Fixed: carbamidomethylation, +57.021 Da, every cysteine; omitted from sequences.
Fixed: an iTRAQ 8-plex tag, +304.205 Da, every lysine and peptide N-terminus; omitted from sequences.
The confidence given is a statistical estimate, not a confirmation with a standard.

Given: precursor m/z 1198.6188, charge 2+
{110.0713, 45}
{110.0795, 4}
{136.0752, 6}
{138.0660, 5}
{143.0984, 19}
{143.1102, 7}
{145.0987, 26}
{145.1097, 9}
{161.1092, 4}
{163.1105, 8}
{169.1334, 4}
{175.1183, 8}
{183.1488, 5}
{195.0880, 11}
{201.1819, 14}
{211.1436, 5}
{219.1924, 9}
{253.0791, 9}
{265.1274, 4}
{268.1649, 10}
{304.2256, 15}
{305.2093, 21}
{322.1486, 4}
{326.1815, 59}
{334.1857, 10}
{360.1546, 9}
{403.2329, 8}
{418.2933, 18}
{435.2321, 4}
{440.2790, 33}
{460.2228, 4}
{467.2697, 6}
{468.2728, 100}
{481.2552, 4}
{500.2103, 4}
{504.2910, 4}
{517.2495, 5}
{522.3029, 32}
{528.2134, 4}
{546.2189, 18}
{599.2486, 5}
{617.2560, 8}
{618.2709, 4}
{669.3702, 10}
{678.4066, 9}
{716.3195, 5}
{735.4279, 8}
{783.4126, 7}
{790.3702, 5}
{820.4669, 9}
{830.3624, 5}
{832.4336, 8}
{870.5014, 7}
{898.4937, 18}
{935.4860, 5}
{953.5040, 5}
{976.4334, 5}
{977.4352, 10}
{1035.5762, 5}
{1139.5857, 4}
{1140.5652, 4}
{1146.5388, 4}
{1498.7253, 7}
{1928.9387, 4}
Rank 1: YPLGYPFDADAVNFPVHGL
Estimated confidence: 99%
Competing matches: n/a
Molecular formula: C108[13C]7H162N25[15N]O30 | Bond coverage: 10 of 18 | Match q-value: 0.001 | Neutral mass: 2395.223 Da
Interpreted peaks: 326.1815 -> y3, 522.3029 -> y5, 669.3702 -> y6, 783.4126 -> y7, 953.5040 -> y9, 1139.5857 -> y11, 1498.7253 -> y14, 1928.9387 -> y18, 468.2728 -> b1, 678.4066 -> b3, 735.4279 -> b4, 898.4937 -> b5, 440.2790 -> a1, 870.5014 -> a5, 183.1488 -> int(PL-CO), 195.0880 -> int(HG), 211.1436 -> int(PL), 268.1649 -> int(PLG), 334.1857 -> int(PVH), 360.1546 -> int(PFD), 481.2552 -> int(FPVH), 546.2189 -> int(PFDAD), 617.2560 -> int(PFDADA), 110.0713 -> H immonium, 136.0752 -> Y immonium, 305.2093 -> tag ion

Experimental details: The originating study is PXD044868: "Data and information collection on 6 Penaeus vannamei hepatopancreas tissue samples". The sample under study is from Penaeus vannamei. Conditions of this sample: material: hepatopancreas; treatment: white spot syndrome virus infection; time: 12 h post infection. The digest was prepared with trypsin. Instrument: Q Exactive HF.